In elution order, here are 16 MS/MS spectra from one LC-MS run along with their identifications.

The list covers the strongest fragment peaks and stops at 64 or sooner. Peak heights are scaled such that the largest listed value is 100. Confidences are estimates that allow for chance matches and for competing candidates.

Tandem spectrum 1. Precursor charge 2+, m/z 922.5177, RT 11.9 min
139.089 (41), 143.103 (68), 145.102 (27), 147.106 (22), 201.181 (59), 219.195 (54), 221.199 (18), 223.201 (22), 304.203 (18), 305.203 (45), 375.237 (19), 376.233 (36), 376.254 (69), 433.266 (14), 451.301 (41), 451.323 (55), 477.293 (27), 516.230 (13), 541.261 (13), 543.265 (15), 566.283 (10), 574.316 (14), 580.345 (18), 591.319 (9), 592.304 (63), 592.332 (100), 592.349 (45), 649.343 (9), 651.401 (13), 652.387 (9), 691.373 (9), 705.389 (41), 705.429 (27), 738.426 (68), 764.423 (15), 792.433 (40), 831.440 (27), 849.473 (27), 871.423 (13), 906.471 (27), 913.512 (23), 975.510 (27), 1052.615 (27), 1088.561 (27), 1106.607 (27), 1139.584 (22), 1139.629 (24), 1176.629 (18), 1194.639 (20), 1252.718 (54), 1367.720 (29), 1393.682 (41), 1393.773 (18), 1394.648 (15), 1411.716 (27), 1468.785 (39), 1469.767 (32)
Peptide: (+304.21)-ATDLSGGSISAEK(+304.21) (99%)
Mods: an iTRAQ 8-plex tag on the N-terminus and an iTRAQ 8-plex tag on K13 | Monoisotopic mass: 1843.0148 Da | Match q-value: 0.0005 | Precursor neutral mass: 1843.021 Da | Stretches of unproven order: S8-I9, A11-E12
Assignments: {"376.254": "b1", "451.323": "y1", "477.293": "b2", "574.316": "b3-H2O", "592.332": "b3", "651.401": "y3", "738.426": "y4", "792.433": "b5", "831.440": "b6-H2O", "849.473": "b6", "906.471": "b7", "913.512": "precursor-H2O^2+", "975.510": "b8-H2O", "1052.615": "y8", "1106.607": "b9", "1139.629": "y9", "1252.718": "y10", "1367.720": "y11", "1468.785": "y12"}

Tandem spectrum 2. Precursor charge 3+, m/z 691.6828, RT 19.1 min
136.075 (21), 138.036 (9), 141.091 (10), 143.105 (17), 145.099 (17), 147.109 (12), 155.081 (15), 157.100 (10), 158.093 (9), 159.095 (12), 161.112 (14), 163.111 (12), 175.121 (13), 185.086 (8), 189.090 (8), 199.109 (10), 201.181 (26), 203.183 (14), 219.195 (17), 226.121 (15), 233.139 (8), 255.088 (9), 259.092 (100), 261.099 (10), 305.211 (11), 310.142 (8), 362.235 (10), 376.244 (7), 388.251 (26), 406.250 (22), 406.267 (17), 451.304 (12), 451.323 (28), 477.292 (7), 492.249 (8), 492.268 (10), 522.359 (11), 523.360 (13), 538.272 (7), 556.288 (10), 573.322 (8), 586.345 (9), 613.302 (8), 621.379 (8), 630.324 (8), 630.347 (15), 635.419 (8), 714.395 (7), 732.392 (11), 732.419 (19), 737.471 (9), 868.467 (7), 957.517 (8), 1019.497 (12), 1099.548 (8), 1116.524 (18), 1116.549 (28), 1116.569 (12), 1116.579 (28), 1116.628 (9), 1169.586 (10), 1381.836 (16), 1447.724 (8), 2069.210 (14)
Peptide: (+304.21)-TPTQPQPGGFQGPPGFR (90%)
Mods: an iTRAQ 8-plex tag on the N-terminus | Monoisotopic mass: 2072.0746 Da | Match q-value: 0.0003 | Precursor neutral mass: 2072.027 Da | Stretches of unproven order: P2-Q4, P5-Q6, G8-Q11, P13-F16
Assignments: {"158.093": "y1-NH3", "175.121": "y1", "406.267": "b1", "556.288": "y5-NH3", "573.322": "y5", "586.345": "b3-H2O", "613.302": "y6-NH3", "630.347": "y6", "714.395": "b4-H2O", "732.419": "b4", "957.517": "b6", "1019.497": "y10", "1099.548": "y11-NH3", "1116.549": "y11"}

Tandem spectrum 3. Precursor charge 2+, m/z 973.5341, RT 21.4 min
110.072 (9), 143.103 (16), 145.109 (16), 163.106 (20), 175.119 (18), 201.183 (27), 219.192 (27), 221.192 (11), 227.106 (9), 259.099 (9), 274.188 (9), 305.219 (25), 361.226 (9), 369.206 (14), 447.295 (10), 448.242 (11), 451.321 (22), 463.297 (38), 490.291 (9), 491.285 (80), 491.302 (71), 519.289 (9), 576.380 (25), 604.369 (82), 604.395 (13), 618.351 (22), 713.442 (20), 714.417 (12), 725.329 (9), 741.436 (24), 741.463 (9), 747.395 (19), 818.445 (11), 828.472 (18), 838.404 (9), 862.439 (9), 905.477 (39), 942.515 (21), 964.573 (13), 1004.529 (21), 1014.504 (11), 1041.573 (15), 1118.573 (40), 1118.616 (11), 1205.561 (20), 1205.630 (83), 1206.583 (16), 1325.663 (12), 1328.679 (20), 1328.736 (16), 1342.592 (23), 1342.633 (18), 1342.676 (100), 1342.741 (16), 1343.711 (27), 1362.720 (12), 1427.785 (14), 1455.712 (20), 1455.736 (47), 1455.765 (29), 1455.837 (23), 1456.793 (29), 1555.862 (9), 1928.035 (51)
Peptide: (+304.21)-WIHSNVSAEVASSVR (99%)
Mods: an iTRAQ 8-plex tag on the N-terminus | Monoisotopic mass: 1945.0324 Da | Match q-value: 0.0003 | Precursor neutral mass: 1945.054 Da | Stretches of unproven order: A11-S12
Assignments: {"110.072": "Imm-H", "175.119": "y1", "274.188": "y2", "361.226": "y3", "463.297": "a1", "491.285": "b1", "519.289": "y5", "576.380": "a2", "604.369": "b2", "618.351": "y6", "713.442": "a3", "741.436": "b3", "747.395": "y7", "818.445": "y8", "828.472": "b4", "905.477": "y9", "942.515": "b5", "1004.529": "y10", "1041.573": "b6", "1118.573": "y11", "1205.630": "y12", "1325.663": "y13-NH3", "1328.679": "b9", "1342.676": "y13", "1427.785": "b10", "1455.765": "y14"}

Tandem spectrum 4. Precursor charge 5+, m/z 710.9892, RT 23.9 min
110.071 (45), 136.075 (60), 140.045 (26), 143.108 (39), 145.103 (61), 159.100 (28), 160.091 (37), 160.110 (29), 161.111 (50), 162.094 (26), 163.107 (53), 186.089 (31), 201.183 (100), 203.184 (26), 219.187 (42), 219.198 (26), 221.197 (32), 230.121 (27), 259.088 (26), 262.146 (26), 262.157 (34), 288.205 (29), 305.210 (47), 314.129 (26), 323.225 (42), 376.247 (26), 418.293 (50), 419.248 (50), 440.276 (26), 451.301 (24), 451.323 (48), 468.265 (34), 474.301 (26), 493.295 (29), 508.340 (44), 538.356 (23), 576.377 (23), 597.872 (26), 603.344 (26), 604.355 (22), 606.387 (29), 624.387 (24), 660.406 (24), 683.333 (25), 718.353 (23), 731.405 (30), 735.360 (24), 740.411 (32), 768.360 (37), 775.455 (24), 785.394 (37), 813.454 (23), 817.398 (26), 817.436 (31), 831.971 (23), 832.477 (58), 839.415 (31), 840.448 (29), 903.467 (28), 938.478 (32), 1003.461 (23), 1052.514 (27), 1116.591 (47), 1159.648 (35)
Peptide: (+304.21)-K(+304.21)NIETVQGANVYPAAQQMLIHQGK(+304.21) (90%)
Mods: an iTRAQ 8-plex tag on the N-terminus, an iTRAQ 8-plex tag on K1 and an iTRAQ 8-plex tag on K24 | Monoisotopic mass: 3549.9858 Da | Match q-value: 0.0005 | Precursor neutral mass: 3549.910 Da | Stretches of unproven order: K1-T5, V6-A9, V11-Y12, P13-Q22
Assignments: {"110.071": "Imm-H", "136.075": "Imm-Y", "305.210": "intact tag", "451.323": "y1", "508.340": "y2", "597.872": "b5^2+", "775.455": "b9^2+", "813.454": "y12^2+", "832.477": "b10^2+"}

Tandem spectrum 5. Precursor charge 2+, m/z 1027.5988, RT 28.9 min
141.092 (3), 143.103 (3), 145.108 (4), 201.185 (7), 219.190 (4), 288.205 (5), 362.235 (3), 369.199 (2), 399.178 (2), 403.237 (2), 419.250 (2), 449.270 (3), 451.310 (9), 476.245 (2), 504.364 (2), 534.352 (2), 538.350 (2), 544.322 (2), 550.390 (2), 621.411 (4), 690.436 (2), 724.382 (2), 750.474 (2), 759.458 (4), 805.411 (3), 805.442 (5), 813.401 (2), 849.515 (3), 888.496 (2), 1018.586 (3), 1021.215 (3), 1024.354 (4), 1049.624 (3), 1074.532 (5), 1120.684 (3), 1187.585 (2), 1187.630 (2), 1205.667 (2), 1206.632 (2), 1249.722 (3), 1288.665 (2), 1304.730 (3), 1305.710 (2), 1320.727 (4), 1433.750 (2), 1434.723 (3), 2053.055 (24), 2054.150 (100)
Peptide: (+304.21)-GSLQDEASIVEAVK(+304.21) (99%)
Mods: an iTRAQ 8-plex tag on the N-terminus and an iTRAQ 8-plex tag on K14 | Monoisotopic mass: 2053.1517 Da | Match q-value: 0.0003 | Precursor neutral mass: 2053.183 Da | Stretches of unproven order: L3-D5, A7-V10
Assignments: {"362.235": "b1", "449.270": "b2", "451.310": "y1", "534.352": "a3", "550.390": "y2", "621.411": "y3", "750.474": "y4", "805.442": "b5", "1018.586": "precursor-H2O^2+", "1074.532": "b8-H2O", "1120.684": "y8", "1187.630": "b9-H2O", "1249.722": "y9", "1433.750": "b11"}

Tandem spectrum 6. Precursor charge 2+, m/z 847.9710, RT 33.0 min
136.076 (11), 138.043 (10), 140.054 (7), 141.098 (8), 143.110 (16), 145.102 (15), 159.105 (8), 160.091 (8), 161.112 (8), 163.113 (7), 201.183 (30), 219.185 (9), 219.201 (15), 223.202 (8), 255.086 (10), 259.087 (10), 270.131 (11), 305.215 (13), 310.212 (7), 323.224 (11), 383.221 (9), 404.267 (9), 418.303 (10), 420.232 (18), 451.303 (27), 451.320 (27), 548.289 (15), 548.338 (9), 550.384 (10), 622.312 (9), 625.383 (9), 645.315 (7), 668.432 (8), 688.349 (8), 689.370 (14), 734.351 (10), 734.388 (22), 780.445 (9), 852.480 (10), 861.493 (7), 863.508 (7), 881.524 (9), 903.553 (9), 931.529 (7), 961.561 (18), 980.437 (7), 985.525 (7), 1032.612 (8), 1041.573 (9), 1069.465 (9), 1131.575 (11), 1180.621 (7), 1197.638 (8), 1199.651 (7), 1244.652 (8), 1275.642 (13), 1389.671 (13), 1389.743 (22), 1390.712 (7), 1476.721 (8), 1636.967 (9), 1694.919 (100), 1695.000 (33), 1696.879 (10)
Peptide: (+304.21)-DQWPWNIK(+304.21) (90%)
Mods: an iTRAQ 8-plex tag on the N-terminus and an iTRAQ 8-plex tag on K8 | Monoisotopic mass: 1693.9401 Da | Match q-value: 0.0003 | Precursor neutral mass: 1693.927 Da | Stretches of unproven order: P4-N6
Assignments: {"305.215": "intact tag", "420.232": "b1", "451.320": "y1", "548.289": "b2", "734.388": "b3", "961.561": "y5", "1131.575": "b6", "1244.652": "b7"}

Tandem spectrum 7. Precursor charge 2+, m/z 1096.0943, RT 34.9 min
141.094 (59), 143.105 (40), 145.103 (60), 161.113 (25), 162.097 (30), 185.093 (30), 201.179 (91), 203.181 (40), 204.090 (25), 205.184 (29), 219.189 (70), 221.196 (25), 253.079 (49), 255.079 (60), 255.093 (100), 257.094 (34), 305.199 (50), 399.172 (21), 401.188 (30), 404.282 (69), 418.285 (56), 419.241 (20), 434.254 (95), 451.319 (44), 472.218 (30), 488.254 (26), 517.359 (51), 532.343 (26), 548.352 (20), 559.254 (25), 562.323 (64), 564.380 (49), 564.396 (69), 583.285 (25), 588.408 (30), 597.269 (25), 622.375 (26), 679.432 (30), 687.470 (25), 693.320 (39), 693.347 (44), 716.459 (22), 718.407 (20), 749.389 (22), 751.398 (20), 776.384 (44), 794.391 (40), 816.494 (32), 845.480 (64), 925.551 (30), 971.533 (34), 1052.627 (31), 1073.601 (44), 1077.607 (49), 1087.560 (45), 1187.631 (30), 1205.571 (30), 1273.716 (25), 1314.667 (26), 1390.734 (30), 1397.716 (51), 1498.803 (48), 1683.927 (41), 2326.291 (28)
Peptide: (+304.21)-EQMTPLSEYEDK(+304.21)L (99%)
Mods: an iTRAQ 8-plex tag on the N-terminus and an iTRAQ 8-plex tag on K12 | Monoisotopic mass: 2190.1340 Da | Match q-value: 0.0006 | Precursor neutral mass: 2190.174 Da | Stretches of unproven order: P5-L6, S7-E8, Y9-E10, K12-L13
Assignments: {"434.254": "b1", "562.323": "b2", "564.396": "y2", "679.432": "y3", "693.347": "b3", "776.384": "b4-H2O", "794.391": "b4", "971.533": "y5", "1087.560": "precursor-NH3^2+", "1187.631": "y7", "1498.803": "y10"}

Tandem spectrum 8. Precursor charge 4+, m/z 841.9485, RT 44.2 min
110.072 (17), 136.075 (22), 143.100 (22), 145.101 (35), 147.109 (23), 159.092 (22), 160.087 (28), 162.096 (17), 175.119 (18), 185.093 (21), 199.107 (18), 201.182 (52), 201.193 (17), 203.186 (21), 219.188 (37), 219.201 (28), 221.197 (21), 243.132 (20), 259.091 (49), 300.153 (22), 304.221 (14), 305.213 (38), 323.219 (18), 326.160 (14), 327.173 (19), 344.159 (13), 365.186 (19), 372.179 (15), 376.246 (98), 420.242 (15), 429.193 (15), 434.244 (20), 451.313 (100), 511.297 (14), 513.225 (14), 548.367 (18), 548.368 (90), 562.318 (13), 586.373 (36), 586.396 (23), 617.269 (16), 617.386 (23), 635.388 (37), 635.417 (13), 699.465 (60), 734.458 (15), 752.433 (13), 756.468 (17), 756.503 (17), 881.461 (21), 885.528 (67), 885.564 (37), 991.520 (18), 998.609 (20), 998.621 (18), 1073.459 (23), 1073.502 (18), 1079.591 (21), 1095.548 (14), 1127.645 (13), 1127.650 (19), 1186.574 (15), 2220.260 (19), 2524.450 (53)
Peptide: (+304.21)-APLIGEIEEVDATATAPTTTTDEVSPK(+304.21) (90%)
Mods: an iTRAQ 8-plex tag on the N-terminus and an iTRAQ 8-plex tag on K27 | Monoisotopic mass: 3363.7758 Da | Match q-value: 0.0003 | Organism: Arachis hypogaea | Precursor neutral mass: 3363.765 Da | Stretches of unproven order: P2-L3, E9-T20, T21-E23
Assignments: {"300.153": "internal-IGE", "305.213": "intact tag", "376.246": "b1", "429.193": "internal-GEIE", "451.313": "y1", "548.368": "y2", "586.396": "b3", "617.269": "internal-PTTTTD", "617.386": "y3-H2O", "635.388": "y3", "699.465": "b4", "734.458": "y4", "756.503": "b5", "885.528": "b6", "998.621": "b7", "1079.591": "y7", "1127.650": "b8"}

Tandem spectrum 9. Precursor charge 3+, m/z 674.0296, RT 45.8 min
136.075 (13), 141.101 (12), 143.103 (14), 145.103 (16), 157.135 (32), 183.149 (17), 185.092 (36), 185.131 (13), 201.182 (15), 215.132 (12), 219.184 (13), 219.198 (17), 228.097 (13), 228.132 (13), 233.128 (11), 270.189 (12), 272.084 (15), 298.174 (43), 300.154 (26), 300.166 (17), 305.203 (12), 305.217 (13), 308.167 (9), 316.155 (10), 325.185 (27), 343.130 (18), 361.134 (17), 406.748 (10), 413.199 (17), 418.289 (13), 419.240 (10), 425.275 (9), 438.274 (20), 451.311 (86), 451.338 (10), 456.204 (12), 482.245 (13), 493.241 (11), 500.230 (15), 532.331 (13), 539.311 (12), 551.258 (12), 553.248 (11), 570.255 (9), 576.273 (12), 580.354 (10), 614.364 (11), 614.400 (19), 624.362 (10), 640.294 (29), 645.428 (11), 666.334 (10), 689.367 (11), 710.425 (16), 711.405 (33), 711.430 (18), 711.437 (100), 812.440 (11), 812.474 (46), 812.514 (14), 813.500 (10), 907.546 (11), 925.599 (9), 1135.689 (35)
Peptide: (+42.01)-AALDSSAINPLLTPYK(+304.21) (99%)
Mods: acetylation on the N-terminus and an iTRAQ 8-plex tag on K16 | Monoisotopic mass: 2019.1195 Da | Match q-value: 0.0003 | Precursor neutral mass: 2019.067 Da | Stretches of unproven order: A1-A2, S6-N9, P10-L12, P14-Y15
Assignments: {"136.075": "Imm-Y", "185.092": "b2", "298.174": "b3", "300.154": "internal-ALD", "325.185": "internal-INP", "361.134": "internal-DSSA", "413.199": "b4", "425.275": "internal-PLLT", "451.311": "y1", "500.230": "b5", "640.294": "b7-H2O", "711.437": "y3", "812.474": "y4", "907.546": "y5-H2O", "1135.689": "y7"}

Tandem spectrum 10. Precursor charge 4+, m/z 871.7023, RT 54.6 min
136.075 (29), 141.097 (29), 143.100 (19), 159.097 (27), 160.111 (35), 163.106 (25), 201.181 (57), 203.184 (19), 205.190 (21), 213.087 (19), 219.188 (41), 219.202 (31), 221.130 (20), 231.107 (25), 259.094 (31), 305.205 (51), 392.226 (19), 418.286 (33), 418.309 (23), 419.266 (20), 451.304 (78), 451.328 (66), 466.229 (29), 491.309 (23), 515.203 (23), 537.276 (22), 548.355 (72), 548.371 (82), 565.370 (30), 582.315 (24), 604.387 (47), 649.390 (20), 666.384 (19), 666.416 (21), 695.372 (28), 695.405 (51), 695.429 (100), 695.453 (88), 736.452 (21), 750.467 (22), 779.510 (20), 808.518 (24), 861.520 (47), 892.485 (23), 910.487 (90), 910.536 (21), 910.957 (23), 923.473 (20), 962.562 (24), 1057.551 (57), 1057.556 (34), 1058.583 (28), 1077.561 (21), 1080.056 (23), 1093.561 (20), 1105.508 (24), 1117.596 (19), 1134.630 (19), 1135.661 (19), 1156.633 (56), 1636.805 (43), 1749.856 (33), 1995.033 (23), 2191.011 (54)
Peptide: (+304.21)-NYLSQFVVAPDFDENDVEHWLLPK(+304.21) (90%)
Mods: an iTRAQ 8-plex tag on the N-terminus and an iTRAQ 8-plex tag on K24 | Monoisotopic mass: 3482.7972 Da | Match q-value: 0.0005 | Precursor neutral mass: 3482.780 Da | Stretches of unproven order: N1-Y2, S4-Q5, V8-L22, P23-K24
Assignments: {"136.075": "Imm-Y", "548.371": "y2", "582.315": "b2", "695.405": "b3", "892.485": "b5-H2O", "910.487": "b5", "1057.556": "b6", "1156.633": "b7"}

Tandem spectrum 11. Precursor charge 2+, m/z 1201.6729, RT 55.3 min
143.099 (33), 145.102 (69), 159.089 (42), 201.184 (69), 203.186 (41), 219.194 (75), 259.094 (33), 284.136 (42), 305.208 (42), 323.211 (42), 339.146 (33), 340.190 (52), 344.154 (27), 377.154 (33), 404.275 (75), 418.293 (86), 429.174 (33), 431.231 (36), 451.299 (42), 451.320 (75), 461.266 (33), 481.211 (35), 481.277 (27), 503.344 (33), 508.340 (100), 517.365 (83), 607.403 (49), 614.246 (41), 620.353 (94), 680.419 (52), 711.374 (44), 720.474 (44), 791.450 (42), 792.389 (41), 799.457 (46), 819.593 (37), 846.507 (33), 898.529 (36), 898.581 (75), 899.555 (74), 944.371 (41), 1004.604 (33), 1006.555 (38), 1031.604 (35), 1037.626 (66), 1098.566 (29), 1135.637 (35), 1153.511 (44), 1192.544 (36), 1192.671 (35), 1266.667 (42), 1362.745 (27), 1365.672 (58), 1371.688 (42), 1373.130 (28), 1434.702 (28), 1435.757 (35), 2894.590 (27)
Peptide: (+304.21)-VTDGDTMEIVSMVLVGK(+304.21) (90%)
Mods: an iTRAQ 8-plex tag on the N-terminus and an iTRAQ 8-plex tag on K17 | Monoisotopic mass: 2401.3058 Da | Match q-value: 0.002 | Precursor neutral mass: 2401.331 Da | Stretches of unproven order: T2-D3, G4-D5, T6-E8, I9-V10, S11-V13
Assignments: {"305.208": "intact tag", "404.275": "b1", "431.231": "internal-IVSM", "451.320": "y1", "508.340": "y2", "607.403": "y3", "620.353": "b3", "720.474": "y4", "792.389": "b5", "1037.626": "y7", "1153.511": "b8", "1192.671": "precursor-H2O^2+", "1365.672": "b10", "1434.702": "b11-H2O"}

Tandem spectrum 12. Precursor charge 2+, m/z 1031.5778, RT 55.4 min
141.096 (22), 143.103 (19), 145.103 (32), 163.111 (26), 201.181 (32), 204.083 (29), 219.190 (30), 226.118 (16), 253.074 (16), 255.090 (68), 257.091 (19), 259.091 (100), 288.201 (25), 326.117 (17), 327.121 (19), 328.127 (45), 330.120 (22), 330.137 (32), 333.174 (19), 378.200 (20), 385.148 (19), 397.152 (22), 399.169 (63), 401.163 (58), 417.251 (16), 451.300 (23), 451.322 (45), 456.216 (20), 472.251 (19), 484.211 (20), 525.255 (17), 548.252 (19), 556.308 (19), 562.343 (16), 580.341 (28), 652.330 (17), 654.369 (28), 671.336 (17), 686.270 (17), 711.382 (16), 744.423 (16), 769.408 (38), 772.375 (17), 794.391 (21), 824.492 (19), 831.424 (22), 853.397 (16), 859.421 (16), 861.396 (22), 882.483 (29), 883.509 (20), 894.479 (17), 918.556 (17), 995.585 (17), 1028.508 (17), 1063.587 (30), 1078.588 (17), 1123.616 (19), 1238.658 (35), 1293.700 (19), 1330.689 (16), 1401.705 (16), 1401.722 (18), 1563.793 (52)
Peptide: (+304.21)-SYVDLLQDLMEK(+304.21) (99%)
Mods: an iTRAQ 8-plex tag on the N-terminus and an iTRAQ 8-plex tag on K12 | Monoisotopic mass: 2061.1278 Da | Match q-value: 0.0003 | Precursor neutral mass: 2061.141 Da | Stretches of unproven order: S1-V3, L9-E11
Assignments: {"451.322": "y1", "562.343": "y2-H2O", "654.369": "b3", "769.408": "b4", "824.492": "y4", "882.483": "b5", "995.585": "b6", "1123.616": "b7", "1238.658": "b8"}

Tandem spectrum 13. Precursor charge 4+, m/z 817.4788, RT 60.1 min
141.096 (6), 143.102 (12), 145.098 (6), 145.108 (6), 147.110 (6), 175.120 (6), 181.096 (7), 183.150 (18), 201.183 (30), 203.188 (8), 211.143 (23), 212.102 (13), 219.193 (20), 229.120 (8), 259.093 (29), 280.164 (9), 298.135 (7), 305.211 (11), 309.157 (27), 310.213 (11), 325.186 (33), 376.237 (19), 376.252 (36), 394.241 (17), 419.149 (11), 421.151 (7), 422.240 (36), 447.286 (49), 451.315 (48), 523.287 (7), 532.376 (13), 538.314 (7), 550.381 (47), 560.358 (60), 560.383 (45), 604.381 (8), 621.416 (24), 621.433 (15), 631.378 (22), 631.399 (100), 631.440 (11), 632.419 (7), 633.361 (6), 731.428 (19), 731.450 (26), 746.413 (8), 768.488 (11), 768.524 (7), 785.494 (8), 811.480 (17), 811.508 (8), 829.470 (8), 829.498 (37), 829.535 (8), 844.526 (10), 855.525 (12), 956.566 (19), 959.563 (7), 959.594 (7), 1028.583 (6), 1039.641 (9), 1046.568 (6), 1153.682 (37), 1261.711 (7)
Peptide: (+304.21)-AALAPTPLNPPNLPLVLNSITSFAVK(+304.21) (90%)
Mods: an iTRAQ 8-plex tag on the N-terminus and an iTRAQ 8-plex tag on K26 | Monoisotopic mass: 3265.9263 Da | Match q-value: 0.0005 | Organism: Arachis hypogaea | Precursor neutral mass: 3265.886 Da | Stretches of unproven order: P5-T6, P7-L8, P10-I20
Assignments: {"183.150": "internal-PL-CO", "211.143": "internal-PL", "212.102": "internal-NP", "305.211": "intact tag", "310.213": "internal-PLV", "325.186": "internal-PLN", "376.237": "y4-NH3^2+", "376.252": "b1", "422.240": "internal-PLNP", "447.286": "b2", "451.315": "y1", "523.287": "internal-PTPLN", "532.376": "a3", "550.381": "y2", "560.358": "b3", "621.416": "y3", "631.399": "b4", "768.488": "y4", "811.508": "b6-H2O", "829.498": "b6", "855.525": "y5", "956.566": "y6", "1039.641": "b8", "1153.682": "b9", "1261.711": "y21-NH3^2+"}

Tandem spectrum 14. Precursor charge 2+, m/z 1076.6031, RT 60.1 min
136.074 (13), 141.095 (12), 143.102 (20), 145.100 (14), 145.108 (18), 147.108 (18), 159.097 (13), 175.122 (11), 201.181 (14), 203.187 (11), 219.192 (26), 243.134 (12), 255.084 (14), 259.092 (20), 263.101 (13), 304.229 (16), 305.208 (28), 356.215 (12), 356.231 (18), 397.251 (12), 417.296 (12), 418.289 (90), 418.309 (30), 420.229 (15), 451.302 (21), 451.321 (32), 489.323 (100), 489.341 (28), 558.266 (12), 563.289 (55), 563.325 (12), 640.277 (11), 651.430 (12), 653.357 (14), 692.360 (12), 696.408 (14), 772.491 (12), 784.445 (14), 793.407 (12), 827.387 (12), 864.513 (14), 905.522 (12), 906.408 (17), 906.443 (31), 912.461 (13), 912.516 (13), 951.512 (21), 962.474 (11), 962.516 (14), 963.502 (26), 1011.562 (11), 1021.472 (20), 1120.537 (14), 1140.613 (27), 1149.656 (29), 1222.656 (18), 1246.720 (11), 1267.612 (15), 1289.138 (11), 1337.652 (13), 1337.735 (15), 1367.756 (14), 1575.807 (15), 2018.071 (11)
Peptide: (+304.21)-IAPSVIFVDEVDSMLGR (99%)
Mods: an iTRAQ 8-plex tag on the N-terminus | Monoisotopic mass: 2151.1552 Da | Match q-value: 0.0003 | Precursor neutral mass: 2151.192 Da | Stretches of unproven order: P3-V5, E10-D12, S13-G16
Assignments: {"175.122": "y1", "418.289": "b1", "489.341": "b2", "563.289": "y5", "772.491": "b5", "906.443": "y8", "1021.472": "y9", "1120.537": "y10", "1246.720": "b9", "1267.612": "y11"}

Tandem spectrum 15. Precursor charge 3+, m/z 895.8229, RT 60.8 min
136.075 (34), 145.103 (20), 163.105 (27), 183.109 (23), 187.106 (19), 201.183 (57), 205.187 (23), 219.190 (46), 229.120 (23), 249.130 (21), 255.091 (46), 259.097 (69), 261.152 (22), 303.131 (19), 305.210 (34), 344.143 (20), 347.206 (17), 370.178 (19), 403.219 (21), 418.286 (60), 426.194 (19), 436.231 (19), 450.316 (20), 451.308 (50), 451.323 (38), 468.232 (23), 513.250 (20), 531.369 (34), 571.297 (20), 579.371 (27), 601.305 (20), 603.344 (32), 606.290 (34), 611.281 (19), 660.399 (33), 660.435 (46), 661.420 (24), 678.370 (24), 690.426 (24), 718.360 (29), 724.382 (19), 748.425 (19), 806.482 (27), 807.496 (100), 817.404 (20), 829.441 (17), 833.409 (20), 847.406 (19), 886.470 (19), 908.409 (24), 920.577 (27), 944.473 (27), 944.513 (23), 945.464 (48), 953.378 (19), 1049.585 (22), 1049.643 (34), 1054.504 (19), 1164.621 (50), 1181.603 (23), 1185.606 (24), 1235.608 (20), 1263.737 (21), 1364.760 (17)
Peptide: (+304.21)-ILEFIEDVTSNADQVQQK(+304.21) (90%)
Mods: an iTRAQ 8-plex tag on the N-terminus and an iTRAQ 8-plex tag on K18 | Monoisotopic mass: 2684.4482 Da | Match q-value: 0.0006 | Precursor neutral mass: 2684.447 Da | Stretches of unproven order: I1-E3, E6-V8, S10-A12, D13-Q16
Assignments: {"451.323": "y1", "579.371": "y2", "660.435": "b3", "807.496": "b4", "920.577": "b5", "1049.585": "y6", "1263.737": "b8", "1364.760": "b9"}

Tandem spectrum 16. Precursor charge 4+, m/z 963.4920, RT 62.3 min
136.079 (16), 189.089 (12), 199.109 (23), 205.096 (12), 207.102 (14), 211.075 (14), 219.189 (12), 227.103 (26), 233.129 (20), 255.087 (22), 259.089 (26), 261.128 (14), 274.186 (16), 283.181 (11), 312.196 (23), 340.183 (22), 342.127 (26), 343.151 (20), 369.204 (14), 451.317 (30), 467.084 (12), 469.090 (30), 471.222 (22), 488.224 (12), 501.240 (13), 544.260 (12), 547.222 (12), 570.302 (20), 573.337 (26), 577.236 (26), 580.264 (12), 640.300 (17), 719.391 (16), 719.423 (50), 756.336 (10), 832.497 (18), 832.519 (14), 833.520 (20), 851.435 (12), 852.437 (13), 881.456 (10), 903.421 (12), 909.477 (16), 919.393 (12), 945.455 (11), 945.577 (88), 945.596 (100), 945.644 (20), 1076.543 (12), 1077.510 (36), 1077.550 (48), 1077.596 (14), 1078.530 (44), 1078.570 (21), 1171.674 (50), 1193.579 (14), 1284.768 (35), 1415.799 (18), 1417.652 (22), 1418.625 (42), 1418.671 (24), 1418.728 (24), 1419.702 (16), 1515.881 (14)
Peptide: (+304.21)-SLVDLLPEIMVVAGDPYNSDPEDPEFMGIEVR (90%)
Mods: an iTRAQ 8-plex tag on the N-terminus | Monoisotopic mass: 3849.8999 Da | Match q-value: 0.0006 | Precursor neutral mass: 3849.939 Da | Stretches of unproven order: S1-D4, P7-E8, V11-D20, P21-D23, P24-E25, F26-M27, G28-E30, V31-R32
Assignments: {"274.186": "y2", "340.183": "internal-LPE", "342.127": "internal-DPE", "573.337": "y5", "719.423": "b4", "832.497": "b5", "851.435": "y7", "945.596": "b6", "1077.550": "y9", "1171.674": "b8", "1284.768": "b9", "1415.799": "b10", "1418.671": "y12"}

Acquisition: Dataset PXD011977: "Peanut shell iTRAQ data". Species sampled: Arachis hypogaea. iTRAQ-labelled peptides pooled, fractionated by high-pH (pH 9.8) reversed-phase HPLC on a Prominence system, fractions analysed on a TripleTOF 5600. The sample: run type: fraction series; material: shell; extract: high-pH reversed-phase peptide fraction; itraq channels: mixed treatment conditions. Cleavage enzyme: trypsin. Analysis was carried out on TripleTOF 5600.